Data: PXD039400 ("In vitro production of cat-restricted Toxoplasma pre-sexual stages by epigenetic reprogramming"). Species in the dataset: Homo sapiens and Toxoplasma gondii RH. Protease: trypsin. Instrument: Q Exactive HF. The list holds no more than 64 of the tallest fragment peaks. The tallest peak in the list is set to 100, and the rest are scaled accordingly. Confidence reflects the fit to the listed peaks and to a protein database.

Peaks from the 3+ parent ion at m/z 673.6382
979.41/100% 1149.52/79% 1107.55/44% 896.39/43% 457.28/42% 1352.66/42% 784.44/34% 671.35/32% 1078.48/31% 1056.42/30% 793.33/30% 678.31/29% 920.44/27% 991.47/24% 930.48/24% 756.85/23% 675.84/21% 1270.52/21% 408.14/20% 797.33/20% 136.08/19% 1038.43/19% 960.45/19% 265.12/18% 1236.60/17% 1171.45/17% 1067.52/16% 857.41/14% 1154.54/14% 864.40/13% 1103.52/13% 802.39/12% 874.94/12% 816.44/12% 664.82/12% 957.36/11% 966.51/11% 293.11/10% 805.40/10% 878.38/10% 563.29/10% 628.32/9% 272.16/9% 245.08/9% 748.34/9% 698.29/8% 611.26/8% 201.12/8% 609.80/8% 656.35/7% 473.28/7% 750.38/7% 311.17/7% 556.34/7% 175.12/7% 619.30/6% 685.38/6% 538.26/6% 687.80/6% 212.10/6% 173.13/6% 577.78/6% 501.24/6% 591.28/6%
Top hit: YEDVC(+57.02)PTSHNMEVPNVK
Probability correct: 0.99
Mods: carbamidomethylation on C5; Molecular formula: C85H131N23O30S2; Mass error: +2.7 ppm; Intensity explained: 24%; Protein match: Eukaryotic translation initiation factor 5A (BN1205_000540, A0A0F7V824); Protein positions: 71-87; Organism: Toxoplasma gondii; Observed mass: 2017.893 Da; Order not shown by the fragments: Y1-E2, P14-K17
Explained peaks: 136.08: imm. Y; 265.12: a2; 293.11: b2; 311.17: internal VPN; 408.14: b3; 457.28: y4; 556.34: y5; 577.78: y10++; 619.30: y11-H2O++; 628.32: y11++; 685.38: y6; 748.34: y13-NH3++; 756.85: y13++; 816.44: y7; 930.48: y8; 1067.52: y9; 1352.66: y12